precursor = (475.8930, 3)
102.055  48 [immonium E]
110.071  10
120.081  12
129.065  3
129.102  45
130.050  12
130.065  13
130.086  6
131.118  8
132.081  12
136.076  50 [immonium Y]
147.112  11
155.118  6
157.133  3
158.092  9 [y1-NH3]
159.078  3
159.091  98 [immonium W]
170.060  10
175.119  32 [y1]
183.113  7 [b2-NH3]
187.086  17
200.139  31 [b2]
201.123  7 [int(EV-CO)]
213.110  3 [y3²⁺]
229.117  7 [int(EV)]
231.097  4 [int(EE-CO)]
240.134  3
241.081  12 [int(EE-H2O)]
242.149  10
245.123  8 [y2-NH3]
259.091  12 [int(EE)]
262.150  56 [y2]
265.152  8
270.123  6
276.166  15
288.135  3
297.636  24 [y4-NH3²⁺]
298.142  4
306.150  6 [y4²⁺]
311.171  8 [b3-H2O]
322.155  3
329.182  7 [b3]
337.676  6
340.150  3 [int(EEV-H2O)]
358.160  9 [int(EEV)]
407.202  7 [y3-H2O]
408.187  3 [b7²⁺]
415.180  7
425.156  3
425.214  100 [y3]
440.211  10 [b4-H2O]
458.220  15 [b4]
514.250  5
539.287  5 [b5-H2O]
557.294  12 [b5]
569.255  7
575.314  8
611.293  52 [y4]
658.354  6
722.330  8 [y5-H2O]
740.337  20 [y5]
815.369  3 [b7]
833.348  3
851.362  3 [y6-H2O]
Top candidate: AKEEVEEWYSR (prob. 99%)
Modifications: none | Molecular formula: C63H92N16O22 | Calculated monoisotopic mass: 1424.6572 Da | Error: -0.0 ppm | Intensity explained: 72% | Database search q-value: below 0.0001 | Protein: Clathrin light chain (TRIADDRAFT_63622, B3RNA5) | Measured neutral mass: 1424.657 Da | Order taken from the database: A1-K2

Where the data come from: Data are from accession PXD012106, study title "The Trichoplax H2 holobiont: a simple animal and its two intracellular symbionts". Source organism: Trichoplax sp. H2. Sample conditions: material: whole animals. The protein sample was treated with trypsin for digestion. Fragmentation was carried out by HCD, with Q Exactive as the instrument.